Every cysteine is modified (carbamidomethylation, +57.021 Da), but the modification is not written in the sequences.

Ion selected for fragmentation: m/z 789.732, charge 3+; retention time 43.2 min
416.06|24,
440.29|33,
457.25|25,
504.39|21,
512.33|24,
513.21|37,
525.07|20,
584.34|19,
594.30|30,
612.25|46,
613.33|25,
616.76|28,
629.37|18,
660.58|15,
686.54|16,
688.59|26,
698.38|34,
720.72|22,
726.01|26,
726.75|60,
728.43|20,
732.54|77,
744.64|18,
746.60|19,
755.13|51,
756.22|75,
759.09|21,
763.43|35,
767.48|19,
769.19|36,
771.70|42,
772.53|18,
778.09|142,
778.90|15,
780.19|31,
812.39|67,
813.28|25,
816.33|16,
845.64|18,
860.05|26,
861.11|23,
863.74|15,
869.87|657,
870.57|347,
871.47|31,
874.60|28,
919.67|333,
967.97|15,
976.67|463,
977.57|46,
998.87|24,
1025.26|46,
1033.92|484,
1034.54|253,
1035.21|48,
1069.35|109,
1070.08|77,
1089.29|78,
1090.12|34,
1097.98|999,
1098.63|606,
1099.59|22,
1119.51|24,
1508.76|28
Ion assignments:
1097.98 → y(22)(2+)
869.87 → y(17)(2+)
1033.92 → y(20)(2+)
976.67 → y(19)(2+)
919.67 → y(18)(2+)
1069.35 → y(21)(2+)
812.39 → y(16)(2+)
755.13 → y(15)(2+)
612.25 → b(7)-NH3
513.21 → b(6)-NH3
698.38 → y(14)(2+)
1508.76 → y(15)
1119.51 → y(12)
416.06 → b(5)
504.39 → y(5)
Hits:
  TAGADNVDDLYLAATSAVDKAASK: 0.99
Modifications: none
Formula: C100H163N27O39
Calculated mass: 2366.1601 Da
Share of listed intensity explained: 55%
Bond coverage: 11 of 23
Protein's organism: Lactiplantibacillus plantarum

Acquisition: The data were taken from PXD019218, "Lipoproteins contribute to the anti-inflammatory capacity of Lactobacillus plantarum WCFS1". organism=Lactiplantibacillus plantarum WCFS1. Recorded for this sample: strain: WCFS1; material: culture supernatant proteins; medium: chemically defined medium; extract: TCA precipitation, SDS-PAGE gel slices; genotype: lgt deletion mutant; fraction: gel slice 5. The proteins underwent trypsin digestion. Instrument: LTQ Orbitrap; fragmentation: CID. Fragment m/z values are accurate only to about 0.5.